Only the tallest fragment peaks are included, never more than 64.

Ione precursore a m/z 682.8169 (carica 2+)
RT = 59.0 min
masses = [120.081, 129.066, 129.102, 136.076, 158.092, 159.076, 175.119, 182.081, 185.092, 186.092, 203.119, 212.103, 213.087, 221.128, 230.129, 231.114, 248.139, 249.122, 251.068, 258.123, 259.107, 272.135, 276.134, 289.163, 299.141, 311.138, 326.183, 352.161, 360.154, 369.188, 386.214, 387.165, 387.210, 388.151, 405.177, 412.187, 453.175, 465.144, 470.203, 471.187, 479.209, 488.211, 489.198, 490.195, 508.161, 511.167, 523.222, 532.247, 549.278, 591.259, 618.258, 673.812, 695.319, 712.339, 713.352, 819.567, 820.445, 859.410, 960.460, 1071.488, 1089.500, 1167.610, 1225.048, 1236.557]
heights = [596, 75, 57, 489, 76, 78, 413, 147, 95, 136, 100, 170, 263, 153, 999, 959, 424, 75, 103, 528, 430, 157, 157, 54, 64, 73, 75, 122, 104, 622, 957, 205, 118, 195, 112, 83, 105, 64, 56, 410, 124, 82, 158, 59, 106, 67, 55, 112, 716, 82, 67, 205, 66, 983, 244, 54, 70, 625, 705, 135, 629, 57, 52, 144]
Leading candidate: QFETFYYPNR
ID confidence: very high, 99%
Modifications: none
Molecular formula: C65H85N15O18
Calculated mass: 1363.6197 Da
Intensity explained: 73%
Protein: Peptidase S9 (pepX1, A0A918PU01)
Location: 692-701
Species: Echinicola pacifica
Peaks accounted for: 712.339: y5; 231.114: internal TF-H2O; 386.214: y3; 549.278: y4; 960.460: y7; 1089.500: y8; 859.410: y6; 369.188: y3-NH3; 120.081: Imm-F; 258.123: b2-H2O; 136.076: Imm-Y; 259.107: b2-NH3; 248.139: a2; 175.119: y1; 387.165: b3-H2O; 673.812: p-H2O++; 388.151: b3-NH3; 212.103: internal PN; 489.198: b4-NH3; 276.134: b2; 272.135: y2-NH3; 221.128: internal TF-CO; 1236.557: y9; 1071.488: y8-H2O; 405.177: b3; 532.247: y4-NH3; 412.187: internal TFY; 488.211: b4-H2O; 158.092: y1-NH3; 249.122: internal TF; 311.138: internal FY; 695.319: y5-NH3; 289.163: y2

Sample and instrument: Digest: trypsin.